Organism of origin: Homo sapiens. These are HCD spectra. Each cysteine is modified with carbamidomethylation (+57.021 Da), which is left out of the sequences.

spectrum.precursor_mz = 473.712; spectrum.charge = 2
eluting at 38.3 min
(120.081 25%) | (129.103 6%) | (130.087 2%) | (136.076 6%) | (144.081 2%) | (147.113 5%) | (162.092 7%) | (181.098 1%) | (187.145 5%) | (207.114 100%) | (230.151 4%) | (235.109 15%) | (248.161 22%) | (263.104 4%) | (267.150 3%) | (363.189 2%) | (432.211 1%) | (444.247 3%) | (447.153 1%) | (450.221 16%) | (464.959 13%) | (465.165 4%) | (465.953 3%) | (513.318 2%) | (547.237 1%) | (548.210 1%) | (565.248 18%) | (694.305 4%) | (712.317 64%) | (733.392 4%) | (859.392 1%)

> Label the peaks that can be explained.
147.11: y1
248.16: y2
363.19: y3
450.22: y4
565.25: y5
712.32: y6
859.39: y7
235.11: b2
129.10: y1-H2O
130.09: y1-NH3
230.15: y2-H2O
432.21: y4-H2O
547.24: y5-H2O
694.31: y6-H2O
207.11: a2
263.10: internal-FD
465.17: internal-FDSD
120.08: immonium F

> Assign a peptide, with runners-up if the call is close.
SFFDSDTK
Reliability: 99%

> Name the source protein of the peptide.
Nucleolar protein 8 (NOL8, Q76FK4), residues 1047 to 1054.

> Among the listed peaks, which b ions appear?
b2.